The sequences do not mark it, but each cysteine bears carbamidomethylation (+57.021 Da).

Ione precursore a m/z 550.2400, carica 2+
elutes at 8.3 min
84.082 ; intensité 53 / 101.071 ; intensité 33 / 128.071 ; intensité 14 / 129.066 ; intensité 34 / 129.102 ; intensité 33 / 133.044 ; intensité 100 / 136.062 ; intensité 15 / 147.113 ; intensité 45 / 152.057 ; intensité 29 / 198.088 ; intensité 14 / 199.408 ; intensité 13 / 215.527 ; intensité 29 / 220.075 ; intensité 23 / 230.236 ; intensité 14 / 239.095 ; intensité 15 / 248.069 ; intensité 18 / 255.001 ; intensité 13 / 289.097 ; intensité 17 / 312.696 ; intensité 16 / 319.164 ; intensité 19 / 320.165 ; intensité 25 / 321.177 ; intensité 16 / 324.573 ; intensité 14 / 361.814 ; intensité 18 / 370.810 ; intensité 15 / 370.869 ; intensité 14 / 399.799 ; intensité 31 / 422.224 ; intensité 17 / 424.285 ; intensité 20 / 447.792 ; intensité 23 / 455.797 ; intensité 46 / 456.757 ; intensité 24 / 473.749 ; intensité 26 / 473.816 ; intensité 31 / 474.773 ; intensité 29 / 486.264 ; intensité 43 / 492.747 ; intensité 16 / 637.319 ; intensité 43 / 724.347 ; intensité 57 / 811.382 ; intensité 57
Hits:
* GACSSSGATSSK: very strong
Modifications: only the fixed ones; Calculated mass: 1098.4612 Da; Matched intensity: 47%; Bonds covered: 7 of 11; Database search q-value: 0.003; Taxon: Homo sapiens
Explained peaks: 84.082 = Imm-K-NH3; 101.071 = a2; 129.066 = b2; 129.102 = y1-H2O; 133.044 = Imm-C(cam); 147.113 = y1; 289.097 = b3; 319.164 = y7++; 321.177 = y3; 422.224 = y4; 637.319 = y7; 724.347 = y8; 811.382 = y9

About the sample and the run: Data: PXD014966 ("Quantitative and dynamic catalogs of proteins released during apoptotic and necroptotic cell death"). Sample species: Homo sapiens. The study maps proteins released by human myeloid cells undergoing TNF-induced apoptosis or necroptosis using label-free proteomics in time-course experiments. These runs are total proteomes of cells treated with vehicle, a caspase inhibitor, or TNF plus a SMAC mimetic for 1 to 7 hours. Sample conditions: time: 7 h; method: label-free. The proteins were cleaved with trypsin. Tandem mass spectra were obtained by HCD.